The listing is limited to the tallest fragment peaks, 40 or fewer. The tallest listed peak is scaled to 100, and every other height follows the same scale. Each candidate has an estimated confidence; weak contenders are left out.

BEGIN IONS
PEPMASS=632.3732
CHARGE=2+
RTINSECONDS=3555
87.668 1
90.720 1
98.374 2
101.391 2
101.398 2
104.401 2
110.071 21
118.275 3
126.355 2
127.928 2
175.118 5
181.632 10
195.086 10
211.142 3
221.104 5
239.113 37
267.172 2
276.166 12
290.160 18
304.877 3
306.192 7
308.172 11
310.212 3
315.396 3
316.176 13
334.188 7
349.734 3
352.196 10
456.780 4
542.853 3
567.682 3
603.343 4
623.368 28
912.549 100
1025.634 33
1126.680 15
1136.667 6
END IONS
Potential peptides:
1. HTIPLVVVETR	99%
Molecular formula: C57H98N16O16
Calculated mass: 1262.7347 Da
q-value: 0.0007
Measured neutral mass: 1262.732 Da
Peptide ends: one end was not made by the enzyme
Peaks accounted for:
- 110.071: Imm-H
- 175.118: y1
- 211.142: internal-IP
- 221.104: b2-H2O
- 239.113: b2
- 276.166: y2
- 310.212: internal-PLV
- 334.188: b3-H2O
- 352.196: b3
- 456.780: y8(2+)
- 603.343: y5
- 623.368: parent-H2O(2+)
- 912.549: y8
- 1025.634: y9
- 1126.680: y10

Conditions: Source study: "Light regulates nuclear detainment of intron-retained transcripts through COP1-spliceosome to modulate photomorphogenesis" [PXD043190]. Organism of origin: Arabidopsis thaliana. The digesting enzyme was trypsin. Instrument: Orbitrap Fusion (fragmentation by HCD).